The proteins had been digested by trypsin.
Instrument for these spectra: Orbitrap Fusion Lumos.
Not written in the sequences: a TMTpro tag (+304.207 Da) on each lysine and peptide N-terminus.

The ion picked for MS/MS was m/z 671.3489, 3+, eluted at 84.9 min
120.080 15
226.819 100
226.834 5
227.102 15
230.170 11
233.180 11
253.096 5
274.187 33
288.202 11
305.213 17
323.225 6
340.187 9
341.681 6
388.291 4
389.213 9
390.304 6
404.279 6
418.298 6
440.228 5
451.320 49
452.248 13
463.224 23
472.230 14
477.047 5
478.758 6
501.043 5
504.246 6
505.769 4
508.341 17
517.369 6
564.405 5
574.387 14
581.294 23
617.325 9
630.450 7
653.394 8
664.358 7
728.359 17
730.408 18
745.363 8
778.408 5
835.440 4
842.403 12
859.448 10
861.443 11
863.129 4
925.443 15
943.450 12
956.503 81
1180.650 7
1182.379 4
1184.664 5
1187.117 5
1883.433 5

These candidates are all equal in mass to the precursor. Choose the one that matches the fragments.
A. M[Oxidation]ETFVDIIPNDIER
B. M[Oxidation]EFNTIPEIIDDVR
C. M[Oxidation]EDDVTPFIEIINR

Answer: B, M[Oxidation]EFNTIPEIIDDVR. Matched b and y ions stand at 2 for A, 13 for B and 2 for C.

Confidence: 99%
Matched peaks:
- y8+, 956.503
- y2+, 274.187
- b2+, 581.294
- y6+, 730.408
- b3+, 728.359
- intact tag, 305.213
- imm(F), 120.080
- b5-H2O+, 925.443
- b1+, 452.248
- b5+, 943.450
- b4+, 842.403
- y7+, 859.448
- y5+, 617.325
- int(IPE), 340.187
- y3+, 389.213
- b3-CH4SO+, 664.358
- y4+, 504.246
- y8++, 478.758
- b4-CH4SO+, 778.408